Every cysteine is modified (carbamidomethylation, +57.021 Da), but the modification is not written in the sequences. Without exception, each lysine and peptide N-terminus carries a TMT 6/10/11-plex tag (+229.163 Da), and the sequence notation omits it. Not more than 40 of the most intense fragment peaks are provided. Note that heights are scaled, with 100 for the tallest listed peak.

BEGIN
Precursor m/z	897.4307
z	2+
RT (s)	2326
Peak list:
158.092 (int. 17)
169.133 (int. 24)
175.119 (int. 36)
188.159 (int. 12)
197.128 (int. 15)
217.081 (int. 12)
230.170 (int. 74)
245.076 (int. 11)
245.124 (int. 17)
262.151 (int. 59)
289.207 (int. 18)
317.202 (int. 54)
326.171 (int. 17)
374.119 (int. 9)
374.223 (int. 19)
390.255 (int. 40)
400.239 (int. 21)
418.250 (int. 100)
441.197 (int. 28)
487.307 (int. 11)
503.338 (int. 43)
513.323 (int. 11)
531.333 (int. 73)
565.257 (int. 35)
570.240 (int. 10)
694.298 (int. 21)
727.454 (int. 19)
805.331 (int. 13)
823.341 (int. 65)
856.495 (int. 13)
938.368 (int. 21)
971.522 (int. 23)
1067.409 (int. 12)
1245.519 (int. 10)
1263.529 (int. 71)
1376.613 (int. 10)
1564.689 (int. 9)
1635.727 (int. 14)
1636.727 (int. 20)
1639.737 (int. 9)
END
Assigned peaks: 175.119: y1 | 262.151: y2 | 565.257: y5 | 694.298: y6 | 823.341: y7 | 938.368: y8 | 1067.409: y9 | 1263.529: y11 | 1376.613: y12 | 317.202: b1 | 418.250: b2 | 531.333: b3 | 727.454: b5 | 856.495: b6 | 971.522: b7 | 158.092: y1-NH3 | 245.124: y2-NH3 | 805.331: y7-H2O | 1245.519: y11-H2O | 400.239: b2-H2O | 513.323: b3-H2O | 289.207: a1 | 390.255: a2 | 503.338: a3 | 169.133: internal PV-CO | 197.128: internal PV | 217.081: internal ES | 245.076: internal ED | 326.171: internal PVE | 374.119: internal EDE | 441.197: internal PVED | 570.240: internal PVEDE | 230.170: intact tag
Peptide call: STLPVEDEESSESR (prob. 0.99)
Formula: C70[13C]4H121N18[15N]O32
Calculated monoisotopic mass: 1792.8530 Da
Error: -3.4 ppm
Explained intensity: 91%
Bond coverage: 10 of 13
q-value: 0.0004
From protein: General transcription factor II-I (GTF2I, P78347)
Location: 7-20
Protein's organism: Homo sapiens

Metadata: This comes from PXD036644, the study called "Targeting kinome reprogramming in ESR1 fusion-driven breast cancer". Species in the dataset: Homo sapiens and Mus musculus. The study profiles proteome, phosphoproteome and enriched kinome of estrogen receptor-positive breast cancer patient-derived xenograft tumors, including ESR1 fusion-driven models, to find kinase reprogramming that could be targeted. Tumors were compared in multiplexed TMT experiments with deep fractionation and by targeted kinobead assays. Experimental condition: material: patient-derived xenograft tumor; clinical group: ER-positive breast cancer; fraction: 04. Enzyme: trypsin. Instrument used: LTQ Orbitrap. Fragmentation used: HCD.